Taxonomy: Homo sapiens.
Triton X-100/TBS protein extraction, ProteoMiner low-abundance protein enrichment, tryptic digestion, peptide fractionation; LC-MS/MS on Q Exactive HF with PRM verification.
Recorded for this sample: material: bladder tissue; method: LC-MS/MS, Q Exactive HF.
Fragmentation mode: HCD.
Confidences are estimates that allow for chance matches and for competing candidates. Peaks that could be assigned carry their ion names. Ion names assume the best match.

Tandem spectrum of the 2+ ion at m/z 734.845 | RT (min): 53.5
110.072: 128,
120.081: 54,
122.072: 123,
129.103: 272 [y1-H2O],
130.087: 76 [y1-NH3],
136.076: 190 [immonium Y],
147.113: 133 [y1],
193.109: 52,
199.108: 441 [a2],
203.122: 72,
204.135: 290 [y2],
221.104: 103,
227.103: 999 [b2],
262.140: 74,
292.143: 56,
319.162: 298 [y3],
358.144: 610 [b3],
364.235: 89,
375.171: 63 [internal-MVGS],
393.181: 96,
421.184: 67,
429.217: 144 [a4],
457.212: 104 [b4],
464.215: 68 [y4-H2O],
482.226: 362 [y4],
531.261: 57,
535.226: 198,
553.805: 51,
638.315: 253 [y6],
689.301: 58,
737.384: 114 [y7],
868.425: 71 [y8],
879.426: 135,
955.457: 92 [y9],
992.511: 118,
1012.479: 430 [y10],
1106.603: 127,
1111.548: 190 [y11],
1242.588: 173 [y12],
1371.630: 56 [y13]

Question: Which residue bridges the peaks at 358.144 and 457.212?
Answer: The two peaks differ by 99.068; this matches valine (V), residue mass 99.068.

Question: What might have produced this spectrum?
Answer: PEMVGSMVGVYN[+0.9840]GK
Match probability: 0.99

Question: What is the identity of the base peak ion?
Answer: m/z 227.103 is b2: the first 2 residues (PE), charge 1+.

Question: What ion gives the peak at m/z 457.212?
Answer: The peak at m/z 457.212 is the ion b4, which here means the first 4 residues (PEMV), charge 1+.